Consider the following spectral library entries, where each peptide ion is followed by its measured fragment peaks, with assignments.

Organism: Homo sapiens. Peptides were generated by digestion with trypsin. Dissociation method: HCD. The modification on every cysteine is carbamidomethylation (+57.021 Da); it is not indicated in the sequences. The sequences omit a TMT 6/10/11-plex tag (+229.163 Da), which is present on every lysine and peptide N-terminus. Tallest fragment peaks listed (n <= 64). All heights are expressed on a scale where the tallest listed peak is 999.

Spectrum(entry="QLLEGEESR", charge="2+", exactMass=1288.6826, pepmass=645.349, masses=[102.055, 106.123, 112.087, 113.081, 115.087, 116.071, 120.743, 120.748, 138.612, 147.113, 158.092, 160.755, 166.988, 171.076, 175.119, 186.527, 187.071, 188.159, 197.958, 199.180, 204.110, 224.530, 230.170, 245.124, 247.197, 262.151, 269.555, 298.104, 315.187, 330.234, 345.197, 358.228, 376.274, 391.195, 426.521, 460.223, 471.311, 577.258, 584.397, 584.801, 619.710, 709.565, 713.438, 743.417, 754.638, 758.419, 770.458, 830.468, 871.507, 932.471, 1133.562, 1135.561], heights=[135, 89, 176, 67, 95, 130, 94, 87, 147, 104, 418, 97, 81, 135, 550, 76, 115, 135, 71, 95, 92, 82, 999, 176, 109, 510, 76, 83, 95, 286, 179, 657, 85, 109, 68, 194, 458, 259, 124, 87, 82, 72, 84, 88, 108, 165, 104, 129, 79, 76, 95, 142], label=["Imm-E", "", "Imm-R-NH3", "", "", "", "", "", "", "", "y1-NH3", "", "", "", "y1", "", "internal-EG", "", "", "", "", "", "tag ion", "y2-NH3", "", "y2", "", "", "", "a1", "", "b1", "", "y3", "", "", "b2", "y5", "b3", "", "", "", "b4", "", "", "", "b5", "", "", "y8", "", ""])
Match confidence: 99%